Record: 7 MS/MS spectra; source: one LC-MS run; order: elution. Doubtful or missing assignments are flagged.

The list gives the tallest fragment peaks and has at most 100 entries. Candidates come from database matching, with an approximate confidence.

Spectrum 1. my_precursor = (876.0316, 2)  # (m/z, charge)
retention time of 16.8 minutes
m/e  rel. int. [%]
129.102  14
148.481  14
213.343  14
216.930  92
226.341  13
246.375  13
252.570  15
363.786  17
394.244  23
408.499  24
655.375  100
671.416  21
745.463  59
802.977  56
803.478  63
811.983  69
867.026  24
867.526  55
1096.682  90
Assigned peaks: 655.375 = y6, 671.416 = b6, 1096.682 = b10, 745.463 = b14²⁺, 802.977 = b15²⁺ +D, 129.102 = y1-H2O, 867.026 = prec-H2O²⁺, 394.244 = KPPA internal, 803.478 = b15²⁺ iso1
Best candidate: VVSTKRPVTKPPAKDK
Estimated probability: 0.90
Lower-ranked matches: none
Elemental formula: C78H139N23O22
Calculated mass: 1750.0465 Da

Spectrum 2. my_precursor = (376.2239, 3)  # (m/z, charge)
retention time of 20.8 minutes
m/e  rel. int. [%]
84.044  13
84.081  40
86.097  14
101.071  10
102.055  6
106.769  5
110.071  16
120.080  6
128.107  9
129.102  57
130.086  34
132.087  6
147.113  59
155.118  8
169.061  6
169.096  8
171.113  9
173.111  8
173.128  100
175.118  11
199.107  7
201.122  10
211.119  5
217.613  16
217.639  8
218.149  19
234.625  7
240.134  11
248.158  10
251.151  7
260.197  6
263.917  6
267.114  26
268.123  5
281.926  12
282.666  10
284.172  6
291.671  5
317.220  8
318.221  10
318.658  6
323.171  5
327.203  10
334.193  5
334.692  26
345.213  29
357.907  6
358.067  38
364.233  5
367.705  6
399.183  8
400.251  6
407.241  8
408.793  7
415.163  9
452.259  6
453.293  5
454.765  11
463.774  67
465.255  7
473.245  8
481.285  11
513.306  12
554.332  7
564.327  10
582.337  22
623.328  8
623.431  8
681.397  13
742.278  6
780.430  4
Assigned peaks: 147.113 = y1 +K, 248.158 = y2 +T, 345.213 = y3 +P, 173.111 = y3²⁺, 463.774 = y9²⁺, 513.306 = y10²⁺ +V, 201.122 = b2 +TV, 582.337 = b6, 291.671 = b6²⁺, 681.397 = b7 +V, 129.102 = y1-H2O, 130.086 = y1-NH3, 327.203 = y3-H2O, 454.765 = y9-H2O²⁺, 564.327 = b6-H2O, 282.666 = b6-H2O²⁺, 173.128 = a2, 171.113 = VA internal, 199.107 = TP internal, 84.081 = Imm-K-NH3
Best candidate: TVARGPVTPTK
Estimated probability: 0.99
Lower-ranked matches: none
Elemental formula: C49H87N15O15
Calculated mass: 1125.6506 Da

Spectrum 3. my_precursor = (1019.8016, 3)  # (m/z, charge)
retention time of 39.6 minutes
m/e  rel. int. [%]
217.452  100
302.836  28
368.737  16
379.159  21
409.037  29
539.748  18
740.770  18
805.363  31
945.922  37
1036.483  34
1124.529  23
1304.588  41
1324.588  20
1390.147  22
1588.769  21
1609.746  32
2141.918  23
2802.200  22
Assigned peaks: 1036.483 = y10, 1324.588 = y13 +NSS, 805.363 = y16²⁺ +PST, 945.922 = y19²⁺ +PPS, 1304.588 = y26²⁺, 379.159 = b3 +QSY
Best candidate: QSYAPAPHPM(+15.99)APPSPSTNSSSNSSGEQLSK
Estimated probability: 0.60
Lower-ranked matches: none

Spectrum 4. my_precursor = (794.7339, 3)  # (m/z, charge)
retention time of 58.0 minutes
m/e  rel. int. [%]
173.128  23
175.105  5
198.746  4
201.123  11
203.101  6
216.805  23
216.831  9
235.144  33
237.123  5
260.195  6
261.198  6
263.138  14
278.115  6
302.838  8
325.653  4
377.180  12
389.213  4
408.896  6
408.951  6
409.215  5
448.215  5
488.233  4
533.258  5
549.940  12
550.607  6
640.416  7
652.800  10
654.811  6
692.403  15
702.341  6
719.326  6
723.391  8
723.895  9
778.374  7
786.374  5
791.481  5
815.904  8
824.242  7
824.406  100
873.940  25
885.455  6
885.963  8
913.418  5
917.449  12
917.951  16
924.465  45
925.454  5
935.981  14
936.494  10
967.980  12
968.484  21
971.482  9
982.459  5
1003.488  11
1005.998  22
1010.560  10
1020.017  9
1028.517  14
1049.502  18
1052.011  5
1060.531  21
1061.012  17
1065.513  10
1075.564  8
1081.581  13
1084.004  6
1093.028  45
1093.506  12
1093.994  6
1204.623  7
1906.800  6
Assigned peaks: 409.215 = y3 +FSR, 692.403 = y6 +GII, 791.481 = y7 +V, 1075.564 = y9 +HM(+15.99), 1204.623 = y10 +E, 723.391 = y12²⁺ +LK, 873.940 = y15²⁺ +DAD, 917.449 = y16²⁺ +S, 967.980 = y17²⁺ +T, 1003.488 = y18²⁺ +A, 1060.531 = y19²⁺ +N, 263.138 = b2 +VY, 377.180 = b3 +N, 448.215 = b4 +A, 1061.012 = b19²⁺, 885.455 = y16-CH4SO²⁺, 935.981 = y17-CH4SO²⁺, 1028.517 = y19-CH4SO²⁺, 1052.011 = b19-H2O²⁺, 235.144 = a2, 723.895 = y12²⁺ iso1, 885.963 = y16-CH4SO²⁺ iso1, 917.951 = y16²⁺ iso1, 968.484 = y17²⁺ iso1
Best candidate: VYNATSDADLKEHM(+15.99)VGIIFSR
Estimated probability: 0.99
Lower-ranked matches: none
Elemental formula: C104H164N28O34S
Calculated mass: 2381.1685 Da

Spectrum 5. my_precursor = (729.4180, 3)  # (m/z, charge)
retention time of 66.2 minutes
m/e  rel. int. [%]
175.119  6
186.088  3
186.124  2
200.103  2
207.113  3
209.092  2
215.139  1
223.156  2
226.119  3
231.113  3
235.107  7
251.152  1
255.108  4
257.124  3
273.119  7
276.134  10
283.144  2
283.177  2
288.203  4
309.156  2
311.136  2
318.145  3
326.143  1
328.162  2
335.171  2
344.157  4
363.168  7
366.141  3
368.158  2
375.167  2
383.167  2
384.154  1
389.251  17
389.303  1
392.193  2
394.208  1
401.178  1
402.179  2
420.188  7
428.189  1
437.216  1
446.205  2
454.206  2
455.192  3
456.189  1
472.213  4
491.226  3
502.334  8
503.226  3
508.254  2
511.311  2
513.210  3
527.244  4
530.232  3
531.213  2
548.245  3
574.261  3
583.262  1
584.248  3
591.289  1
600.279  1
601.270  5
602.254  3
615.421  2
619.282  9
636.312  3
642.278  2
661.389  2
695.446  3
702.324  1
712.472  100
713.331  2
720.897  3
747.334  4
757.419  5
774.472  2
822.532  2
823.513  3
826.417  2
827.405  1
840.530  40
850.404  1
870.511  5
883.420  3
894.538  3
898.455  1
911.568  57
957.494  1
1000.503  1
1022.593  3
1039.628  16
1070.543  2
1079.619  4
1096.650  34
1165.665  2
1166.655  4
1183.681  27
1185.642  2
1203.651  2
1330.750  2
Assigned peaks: 661.389 = y6, 774.472 = y7 +L, 1203.651 = y11, 757.419 = b7, 870.511 = b8 +I, 1185.642 = b11 +LSD
Best candidate: ISRGTIEILSDVQLIKTGDK
Estimated probability: 0.90
Lower-ranked matches: none
Elemental formula: C95H168N26O32
Calculated mass: 2185.2318 Da
Likely also present: GAFSGQAQPLLTLR [z=2] - 175.119 = y1, 276.134 = b3, 288.203 = y2, 363.168 = b4, 389.251 = y3, 420.188 = b5, 502.334 = y4, 548.245 = b6, 615.421 = y5, 619.282 = b7, 712.472 = y6, 840.530 = y7, 911.568 = y8, 1039.628 = y9, 1096.650 = y10, 1183.681 = y11, 1330.750 = y12

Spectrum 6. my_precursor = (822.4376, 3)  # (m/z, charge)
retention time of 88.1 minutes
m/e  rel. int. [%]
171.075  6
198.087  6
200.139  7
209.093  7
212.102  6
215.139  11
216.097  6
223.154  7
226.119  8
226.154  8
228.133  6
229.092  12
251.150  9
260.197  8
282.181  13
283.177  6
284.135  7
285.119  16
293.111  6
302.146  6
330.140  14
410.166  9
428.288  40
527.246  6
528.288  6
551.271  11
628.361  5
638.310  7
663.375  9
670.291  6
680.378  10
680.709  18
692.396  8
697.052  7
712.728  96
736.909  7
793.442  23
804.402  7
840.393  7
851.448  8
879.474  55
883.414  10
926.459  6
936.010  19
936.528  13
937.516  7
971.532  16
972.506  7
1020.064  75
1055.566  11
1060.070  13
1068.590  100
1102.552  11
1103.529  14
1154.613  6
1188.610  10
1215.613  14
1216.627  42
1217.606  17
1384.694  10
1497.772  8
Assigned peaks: 528.288 = y5, 663.375 = y13²⁺, 736.909 = y14²⁺ +F, 793.442 = y15²⁺ +L, 879.474 = y17²⁺ +GD, 936.010 = y18²⁺ +L, 971.532 = y19²⁺ +A, 1020.064 = y20²⁺ +P, 1068.590 = y21²⁺ +P, 229.092 = b3 +GGN, 330.140 = b4 +T, 1060.070 = y21-NH3²⁺, 410.166 = b5-NH3, 302.146 = a4, 226.119 = PAG internal, 282.181 = PAL internal
Best candidate: GGNTPPALGDLFAGGFPVLRPAGQR
Estimated probability: 0.90
Lower-ranked matches: none
Elemental formula: C111H173N33O31
Calculated mass: 2464.2975 Da

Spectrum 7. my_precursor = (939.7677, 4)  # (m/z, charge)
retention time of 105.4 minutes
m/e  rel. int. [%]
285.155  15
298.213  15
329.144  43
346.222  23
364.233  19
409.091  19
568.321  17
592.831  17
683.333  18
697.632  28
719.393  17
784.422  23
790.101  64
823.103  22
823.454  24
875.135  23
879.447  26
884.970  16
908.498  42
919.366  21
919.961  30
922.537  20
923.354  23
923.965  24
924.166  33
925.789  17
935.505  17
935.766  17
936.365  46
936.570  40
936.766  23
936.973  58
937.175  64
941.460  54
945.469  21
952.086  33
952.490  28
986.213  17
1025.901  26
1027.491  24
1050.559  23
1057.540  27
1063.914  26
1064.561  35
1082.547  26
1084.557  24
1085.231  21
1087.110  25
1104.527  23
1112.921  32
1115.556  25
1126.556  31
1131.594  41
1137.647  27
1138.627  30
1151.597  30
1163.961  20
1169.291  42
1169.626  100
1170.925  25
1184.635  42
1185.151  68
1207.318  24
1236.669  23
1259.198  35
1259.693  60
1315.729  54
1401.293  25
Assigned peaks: 1137.647 = y19²⁺, 1259.198 = y21²⁺ +NE, 1315.729 = y22²⁺ +L, 1131.594 = y30³⁺, 1169.291 = y31³⁺ +L, 364.233 = b3 +HIL, 568.321 = b5 +GF, 683.333 = b6 +D, 1027.491 = b10, 1126.556 = b11 +V, 346.222 = b3-H2O, 935.505 = prec-NH3⁴⁺, 1169.626 = y31³⁺ iso1, 1259.693 = y21²⁺ iso1
Best candidate: HILGFDTGDAVLNEAAQILRLLHIEELRELQTK
Estimated probability: 0.60
Lower-ranked matches: none

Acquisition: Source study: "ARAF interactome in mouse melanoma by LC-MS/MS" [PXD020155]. The biological source of the sample is Mus musculus. Experimental condition: strain: NRAS-mutated mouse melanoma cells; material: cultured melanoma cells; medium: HAM F-12 with 10% fetal bovine serum; extract: anti-ARAF immunoprecipitation, on-bead tryptic digest. The protease used was trypsin. Instrument: Q Exactive HF-X (fragmentation by HCD).